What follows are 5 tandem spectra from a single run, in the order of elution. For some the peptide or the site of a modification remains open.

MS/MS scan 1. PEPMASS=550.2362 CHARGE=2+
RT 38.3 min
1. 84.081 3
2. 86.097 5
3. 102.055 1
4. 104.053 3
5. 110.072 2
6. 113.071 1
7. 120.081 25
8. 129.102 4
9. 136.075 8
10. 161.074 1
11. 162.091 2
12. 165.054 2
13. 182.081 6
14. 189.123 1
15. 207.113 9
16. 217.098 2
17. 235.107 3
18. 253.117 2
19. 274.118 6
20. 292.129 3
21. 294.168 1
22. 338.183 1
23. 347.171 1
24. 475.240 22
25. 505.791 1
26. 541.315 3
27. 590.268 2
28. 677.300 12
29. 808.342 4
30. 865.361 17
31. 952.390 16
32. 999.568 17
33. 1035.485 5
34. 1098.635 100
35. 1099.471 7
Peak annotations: 182.081: y1 +Y; 338.183: y2 +R; 475.240: y3 +H; 590.268: y4 +D; 677.300: y5 +S; 808.342: y6 +M; 865.361: y7 +G; 952.390: y8 +S; 235.107: b2 +FS; 292.129: b3 +G; 217.098: b2-H2O; 274.118: b3-H2O; 207.113: a2; 294.168: int(HR); 104.053: Imm-M; 110.072: Imm-H; 120.081: Imm-F; 136.075: Imm-Y
Top hit: FSGMSDHRY
ID confidence: confident
Calculated mass: 1098.4553 Da

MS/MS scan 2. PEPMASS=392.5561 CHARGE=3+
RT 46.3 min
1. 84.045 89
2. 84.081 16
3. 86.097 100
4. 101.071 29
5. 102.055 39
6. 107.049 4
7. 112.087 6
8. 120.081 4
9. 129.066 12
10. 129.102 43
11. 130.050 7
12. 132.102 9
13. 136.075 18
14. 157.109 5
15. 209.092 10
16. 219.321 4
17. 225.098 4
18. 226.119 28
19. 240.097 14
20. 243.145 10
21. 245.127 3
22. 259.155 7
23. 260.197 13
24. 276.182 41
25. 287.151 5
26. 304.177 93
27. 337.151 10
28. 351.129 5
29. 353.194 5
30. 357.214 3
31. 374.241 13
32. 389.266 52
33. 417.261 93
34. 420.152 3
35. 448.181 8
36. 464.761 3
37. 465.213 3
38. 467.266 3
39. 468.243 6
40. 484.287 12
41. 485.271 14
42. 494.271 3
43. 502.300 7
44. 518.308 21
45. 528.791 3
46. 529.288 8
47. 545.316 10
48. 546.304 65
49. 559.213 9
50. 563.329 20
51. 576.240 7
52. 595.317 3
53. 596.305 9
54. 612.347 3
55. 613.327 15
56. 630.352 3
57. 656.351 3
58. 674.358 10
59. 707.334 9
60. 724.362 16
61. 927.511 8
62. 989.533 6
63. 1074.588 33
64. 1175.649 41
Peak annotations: 132.102: y1 +I; 260.197: y2 +K; 374.241: y3 +N; 502.300: y4 +Q; 630.352: y5 +Q; 304.177: b2 +RF; 417.261: b3 +L; 546.304: b4 +E; 674.358: b5 +Q; 357.214: y3-NH3; 484.287: y4-H2O; 485.271: y4-NH3; 613.327: y5-NH3; 287.151: b2-NH3; 656.351: b5-H2O; 276.182: a2; 389.266: a3; 518.308: a4; 1175.649: p; 243.145: int(NK); 84.045: Imm-E-H2O; 84.081: Imm-K-NH3; 86.097: Imm-L/I; 101.071: Imm-Q; 102.055: Imm-E; 112.087: Imm-R-NH3; 120.081: Imm-F
Top hit: RFLEQQNKI
ID confidence: likely
Close rivals: RFLEQQNKL - unlikely
The I/L forms fit the peaks equally well.

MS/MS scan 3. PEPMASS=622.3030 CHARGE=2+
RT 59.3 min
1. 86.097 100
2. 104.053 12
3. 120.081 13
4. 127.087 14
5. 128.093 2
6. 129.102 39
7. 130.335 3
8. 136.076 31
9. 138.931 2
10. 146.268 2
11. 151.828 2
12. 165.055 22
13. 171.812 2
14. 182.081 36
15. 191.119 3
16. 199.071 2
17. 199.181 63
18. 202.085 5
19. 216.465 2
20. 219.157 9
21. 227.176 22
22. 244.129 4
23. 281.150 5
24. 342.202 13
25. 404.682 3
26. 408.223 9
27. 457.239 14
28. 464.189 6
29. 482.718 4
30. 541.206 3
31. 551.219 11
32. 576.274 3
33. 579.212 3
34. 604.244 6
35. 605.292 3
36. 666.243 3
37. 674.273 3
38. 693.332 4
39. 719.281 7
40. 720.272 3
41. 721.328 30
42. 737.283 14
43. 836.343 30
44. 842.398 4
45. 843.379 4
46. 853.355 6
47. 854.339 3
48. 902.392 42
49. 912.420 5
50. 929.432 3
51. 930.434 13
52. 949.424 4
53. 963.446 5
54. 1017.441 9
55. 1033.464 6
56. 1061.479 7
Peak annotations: 182.081: y1 +Y; 281.150: y2 +V; 576.274: y5 +HSA; 902.392: y8 +PND; 1017.441: y9 +D; 227.176: b2 +IL; 342.202: b3 +D; 963.446: b9; 199.181: a2; 464.189: int(PNDH); 551.219: int(PNDHS); 86.097: Imm-L/I; 136.076: Imm-Y
Top hit: ILDPNDHSAVY
ID confidence: probable
Calculated mass: 1242.5881 Da; Source protein: Zinc finger protein 462 (ZNF462, Q96JM2); Species: Homo sapiens

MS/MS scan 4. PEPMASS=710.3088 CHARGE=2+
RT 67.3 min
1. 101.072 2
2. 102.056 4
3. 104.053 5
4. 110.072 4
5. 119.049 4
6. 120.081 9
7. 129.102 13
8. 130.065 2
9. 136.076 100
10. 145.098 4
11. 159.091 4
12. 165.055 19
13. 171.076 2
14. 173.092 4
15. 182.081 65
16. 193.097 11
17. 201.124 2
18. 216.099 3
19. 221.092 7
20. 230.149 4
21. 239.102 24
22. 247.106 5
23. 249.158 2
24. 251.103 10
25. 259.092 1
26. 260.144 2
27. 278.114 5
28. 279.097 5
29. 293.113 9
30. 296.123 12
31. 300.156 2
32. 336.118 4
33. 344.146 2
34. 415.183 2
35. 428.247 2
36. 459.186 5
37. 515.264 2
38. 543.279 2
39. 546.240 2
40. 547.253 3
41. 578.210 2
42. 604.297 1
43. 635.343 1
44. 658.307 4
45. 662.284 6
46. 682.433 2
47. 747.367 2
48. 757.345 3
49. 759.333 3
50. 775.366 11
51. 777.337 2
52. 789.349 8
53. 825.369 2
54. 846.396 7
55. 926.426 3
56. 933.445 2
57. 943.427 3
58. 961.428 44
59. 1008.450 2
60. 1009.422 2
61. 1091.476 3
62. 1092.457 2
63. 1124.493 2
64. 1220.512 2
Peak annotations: 182.081: y1 +Y; 239.102: y2 +G; 296.123: y3 +G; 459.186: y4 +Y; 173.092: b2 +AT; 547.253: b5 +MKD; 662.284: b6 +D; 775.366: b7 +L; 846.396: b8 +A; 961.428: b9 +D; 1124.493: b10 +Y; 221.092: y2-H2O; 278.114: y3-H2O; 757.345: b7-H2O; 943.427: b9-H2O; 1220.512: b12-H2O; 145.098: a2; 747.367: a7; 251.103: int(DY-CO); 260.144: int(MK); 279.097: int(DY); 300.156: int(DLA); 336.118: int(DYG); 344.146: int(DDL); 415.183: int(DDLA); 104.053: Imm-M; 136.076: Imm-Y
Top hit: ATMKDDLADYGGY
ID confidence: confident
Calculated mass: 1418.6024 Da; Source protein: Eukaryotic translation initiation factor 3 subunit J (EIF3J, O75822); Species: Homo sapiens

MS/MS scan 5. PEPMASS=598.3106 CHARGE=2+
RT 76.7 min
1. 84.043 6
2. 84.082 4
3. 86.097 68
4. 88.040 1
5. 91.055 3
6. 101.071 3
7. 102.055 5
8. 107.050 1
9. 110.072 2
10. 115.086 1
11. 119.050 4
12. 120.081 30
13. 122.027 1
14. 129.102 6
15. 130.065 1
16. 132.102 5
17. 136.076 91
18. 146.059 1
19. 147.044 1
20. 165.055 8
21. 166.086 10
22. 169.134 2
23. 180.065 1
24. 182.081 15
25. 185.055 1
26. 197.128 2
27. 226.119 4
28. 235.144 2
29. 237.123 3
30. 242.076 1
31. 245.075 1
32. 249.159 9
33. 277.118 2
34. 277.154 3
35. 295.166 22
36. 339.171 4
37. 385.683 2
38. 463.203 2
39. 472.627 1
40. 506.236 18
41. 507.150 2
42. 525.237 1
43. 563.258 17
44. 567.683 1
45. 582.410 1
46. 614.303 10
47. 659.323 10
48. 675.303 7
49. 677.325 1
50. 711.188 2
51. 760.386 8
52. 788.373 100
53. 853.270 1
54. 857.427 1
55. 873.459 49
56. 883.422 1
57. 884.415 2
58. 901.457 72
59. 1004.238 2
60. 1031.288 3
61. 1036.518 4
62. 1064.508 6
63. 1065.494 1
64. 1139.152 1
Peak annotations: 132.102: y1 +I; 295.166: y2 +Y; 506.236: b4; 563.258: b5 +G; 788.373: b7 +PQ; 901.457: b8 +L; 1064.508: b9 +Y; 277.154: y2-H2O; 385.683: b7-H2O²⁺; 884.415: b8-NH3; 873.459: a8; 1036.518: a9; 226.119: int(PQ); 84.043: Imm-Q-NH3; 86.097: Imm-L/I; 88.040: Imm-D; 101.071: Imm-Q; 136.076: Imm-Y
Top hit: RYADGPQLYI
ID confidence: confident
Calculated mass: 1194.6033 Da; Source protein: Engulfment and cell motility protein 2 (ELMO2, Q96JJ3); Species: Homo sapiens

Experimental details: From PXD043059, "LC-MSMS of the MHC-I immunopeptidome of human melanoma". The analysed material came from Homo sapiens. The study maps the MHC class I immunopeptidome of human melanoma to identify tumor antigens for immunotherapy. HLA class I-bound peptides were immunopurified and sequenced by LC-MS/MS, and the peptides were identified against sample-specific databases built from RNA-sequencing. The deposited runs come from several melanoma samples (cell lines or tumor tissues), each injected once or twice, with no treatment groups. The spectra come from peptides that were not subjected to protease digestion. MS/MS acquired on orbitrap.